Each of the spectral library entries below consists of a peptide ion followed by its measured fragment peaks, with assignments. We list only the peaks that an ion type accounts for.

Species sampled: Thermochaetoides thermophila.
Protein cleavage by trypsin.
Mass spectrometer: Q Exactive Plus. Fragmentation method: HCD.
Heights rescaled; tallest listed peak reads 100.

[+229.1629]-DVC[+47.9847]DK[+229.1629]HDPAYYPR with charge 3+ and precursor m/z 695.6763
pk 1067.541 4 = b5
pk 1018.471 18 = y8
pk 881.413 10 = y7
pk 826.396 2 = b10^2+ iso1
pk 825.893 2 = b10^2+
pk 821.380 2 = y11^2+
pk 766.386 100 = y6
pk 745.882 22 = y10^2+
pk 744.361 3 = b9^2+
pk 725.376 11 = internal DK[+229.1629]HD
pk 710.285 14 = b4
pk 690.002 3 = p-NH3^3+
pk 689.669 2 = p-H2O^3+
pk 688.369 18 = y9^2+
pk 669.336 3 = y5
pk 660.317 27 = b7^2+
pk 651.313 2 = b7-H2O^2+
pk 624.282 2 = internal C[+47.9847]DK[+229.1629]
pk 610.350 9 = internal DK[+229.1629]H
pk 602.803 4 = b6^2+
pk 598.295 3 = y4
pk 595.257 3 = b3
pk 534.275 8 = b5^2+
pk 473.291 5 = internal DK[+229.1629]
pk 445.297 1 = internal DK[+229.1629]-CO
pk 444.264 26 = b2
pk 435.234 6 = y3
pk 418.208 2 = y3-NH3
pk 416.269 7 = a2
pk 345.196 16 = b1
pk 332.160 2 = internal PAY
pk 272.171 9 = y2
pk 255.144 7 = y2-NH3
pk 253.092 3 = internal HD
pk 230.169 24 = cleaved tag
pk 175.119 4 = y1
pk 169.097 2 = internal PA
pk 136.075 2 = imm Y
pk 110.071 3 = imm H
Certainty: very likely

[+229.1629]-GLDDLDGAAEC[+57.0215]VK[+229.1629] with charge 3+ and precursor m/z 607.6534
pk 1057.537 13 = b9
pk 986.498 39 = b8
pk 958.502 13 = a8
pk 915.461 58 = b7
pk 858.441 30 = b6
pk 835.454 24 = y5
pk 764.418 37 = y4
pk 746.406 10 = y4-H2O
pk 743.413 21 = b5
pk 635.374 65 = y3
pk 630.329 71 = b4
pk 515.301 15 = b3
pk 475.343 51 = y2
pk 376.275 100 = y1
pk 318.191 9 = y3^2+
pk 230.170 29 = cleaved tag
pk 133.043 11 = imm C(cam)
Certainty: near certain

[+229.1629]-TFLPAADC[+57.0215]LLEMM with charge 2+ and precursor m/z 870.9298
pk 1460.757 3 = b11
pk 1331.718 7 = b10
pk 1218.636 25 = b9
pk 1190.643 6 = a9
pk 1105.552 44 = b8
pk 1077.556 8 = a8
pk 945.523 48 = b7
pk 830.496 25 = b6
pk 802.501 2 = a6
pk 759.459 50 = b5
pk 731.465 2 = a5
pk 688.422 2 = b4
pk 591.369 100 = b3
pk 563.373 7 = a3
pk 515.190 6 = internal PAADC[+57.0215]
pk 478.285 19 = b2
pk 450.290 3 = a2
pk 389.148 3 = internal DC[+57.0215]L
pk 387.205 2 = internal C[+57.0215]LL
pk 356.217 2 = internal LLE
pk 355.160 19 = internal PAAD
pk 347.100 5 = internal ADC[+57.0215]
pk 331.217 5 = b1
pk 281.098 14 = y2
pk 276.064 5 = internal DC[+57.0215]
pk 274.122 2 = internal C[+57.0215]L
pk 261.089 2 = internal EM
pk 246.126 4 = internal C[+57.0215]L-CO
pk 243.133 12 = internal LE
pk 240.134 3 = internal PAA
pk 233.094 7 = internal EM-CO
pk 230.169 4 = cleaved tag
pk 227.175 3 = internal LL
pk 215.138 3 = internal LE-CO
pk 199.180 3 = internal LL-CO
pk 169.096 2 = internal PA
pk 150.058 14 = y1
pk 133.043 14 = imm C(cam)
pk 104.053 9 = imm M
Certainty: near certain